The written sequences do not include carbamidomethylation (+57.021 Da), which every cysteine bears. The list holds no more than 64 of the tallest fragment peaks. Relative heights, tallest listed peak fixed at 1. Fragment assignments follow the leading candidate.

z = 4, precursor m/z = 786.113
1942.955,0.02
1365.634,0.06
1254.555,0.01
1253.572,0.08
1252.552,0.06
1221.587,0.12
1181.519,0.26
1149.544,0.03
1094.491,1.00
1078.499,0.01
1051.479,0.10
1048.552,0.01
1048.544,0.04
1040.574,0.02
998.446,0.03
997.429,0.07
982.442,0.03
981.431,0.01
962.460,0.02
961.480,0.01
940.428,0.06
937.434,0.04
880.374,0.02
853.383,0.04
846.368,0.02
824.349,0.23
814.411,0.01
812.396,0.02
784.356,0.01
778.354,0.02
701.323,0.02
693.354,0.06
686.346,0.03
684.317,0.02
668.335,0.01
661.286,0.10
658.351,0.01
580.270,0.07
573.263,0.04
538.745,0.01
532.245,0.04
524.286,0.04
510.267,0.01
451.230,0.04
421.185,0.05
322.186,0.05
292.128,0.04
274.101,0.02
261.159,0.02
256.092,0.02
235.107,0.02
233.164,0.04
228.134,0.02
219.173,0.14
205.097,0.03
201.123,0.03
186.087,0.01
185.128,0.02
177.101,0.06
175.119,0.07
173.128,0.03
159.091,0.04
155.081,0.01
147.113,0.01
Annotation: 175.12 is y1 +R | 322.19 is y2 +F | 451.23 is y3 +E | 580.27 is y4 +E | 693.35 is y5 +L | 853.38 is y6 +C | 940.43 is y7 +S | 997.43 is y8 +G | 1094.49 is y9 +P | 1181.52 is y10 +S | 1252.55 is y11 +A | 1365.63 is y12 +L | 998.45 is y19++ | 205.10 is b2 +GF | 292.13 is b3 +S | 538.75 is y9-H2O++ | 421.19 is b4-H2O | 177.10 is a2 | 155.08 is int PG | 185.13 is int AL | 186.09 is int GQ | 233.16 is int FI-CO | 235.11 is int FS | 256.09 is int GSE-H2O | 261.16 is int FI | 274.10 is int GSE
Top candidate: GFSFIMFTSAGSEGTGQALASPGSCLEEFR - confident
Modifications: only the fixed ones
Formula: C137H205N35O46S2
Calculated monoisotopic mass: 3140.4219 Da
Bonds covered: 15 of 29
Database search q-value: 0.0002
From protein: Collagen alpha-3(IV) chain (COL4A3, Q01955)
Location: 1580-1609
Stretches of unproven order: G1-F2, F4-G11, S12-A18

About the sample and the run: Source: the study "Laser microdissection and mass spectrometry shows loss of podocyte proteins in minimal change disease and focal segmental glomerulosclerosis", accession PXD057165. The sample analysed here came from Homo sapiens. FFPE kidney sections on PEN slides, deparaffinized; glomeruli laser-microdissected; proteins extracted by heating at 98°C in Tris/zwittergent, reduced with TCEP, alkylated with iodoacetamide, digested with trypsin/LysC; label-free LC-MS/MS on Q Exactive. Sample conditions: material: kidney glomeruli (laser-microdissected, FFPE biopsy); clinical group: membranous nephropathy. enzyme=trypsin. Instrument: Q Exactive.